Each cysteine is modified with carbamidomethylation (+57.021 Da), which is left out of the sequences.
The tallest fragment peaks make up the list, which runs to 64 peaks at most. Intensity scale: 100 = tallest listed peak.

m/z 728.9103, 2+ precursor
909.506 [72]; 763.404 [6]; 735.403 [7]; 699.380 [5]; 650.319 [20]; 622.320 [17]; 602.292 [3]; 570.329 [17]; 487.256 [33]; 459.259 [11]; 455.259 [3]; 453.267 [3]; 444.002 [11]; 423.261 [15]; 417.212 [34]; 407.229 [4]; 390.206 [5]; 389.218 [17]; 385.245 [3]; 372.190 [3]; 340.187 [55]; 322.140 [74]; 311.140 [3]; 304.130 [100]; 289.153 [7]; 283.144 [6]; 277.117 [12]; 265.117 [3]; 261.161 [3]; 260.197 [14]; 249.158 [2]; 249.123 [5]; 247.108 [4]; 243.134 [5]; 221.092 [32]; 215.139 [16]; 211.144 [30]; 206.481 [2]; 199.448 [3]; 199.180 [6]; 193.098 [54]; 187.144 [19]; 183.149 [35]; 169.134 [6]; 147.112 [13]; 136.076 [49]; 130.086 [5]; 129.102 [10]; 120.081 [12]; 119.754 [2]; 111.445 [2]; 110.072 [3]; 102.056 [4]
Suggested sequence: GYTLIPLEFYLK, 99%
Mods: none | Chemical formula: C73H109N13O18 | Explained intensity: 87% | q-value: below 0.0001
Annotation:
- 147.112: y1
- 260.197: y2
- 423.261: y3
- 570.329: y4
- 699.380: y5
- 909.506: y7
- 455.259: y7^2
- 221.092: b2
- 322.140: b3
- 129.102: y1-H2O
- 130.086: y1-NH3
- 304.130: b3-H2O
- 417.212: b4-H2O
- 193.098: a2
- 183.149: internal IP-CO
- 187.144: internal TL-CO
- 211.144: internal IP
- 215.139: internal TL
- 243.134: internal LE
- 247.108: internal YT-H2O
- 249.123: internal EF-CO
- 265.117: internal YT
- 277.117: internal EF
- 283.144: internal FY-CO
- 311.140: internal FY
- 340.187: internal PLE
- 372.190: internal LEF-H2O
- 390.206: internal LEF
- 487.256: internal PLEF
- 650.319: internal PLEFY
- 763.404: internal PLEFYL
- 102.056: Imm-E
- 120.081: Imm-F
- 136.076: Imm-Y

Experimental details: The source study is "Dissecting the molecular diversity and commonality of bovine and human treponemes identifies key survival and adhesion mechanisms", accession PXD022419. Recorded for this sample: material: cell pellet. Cleavage enzyme: trypsin. Acquired on Q Exactive.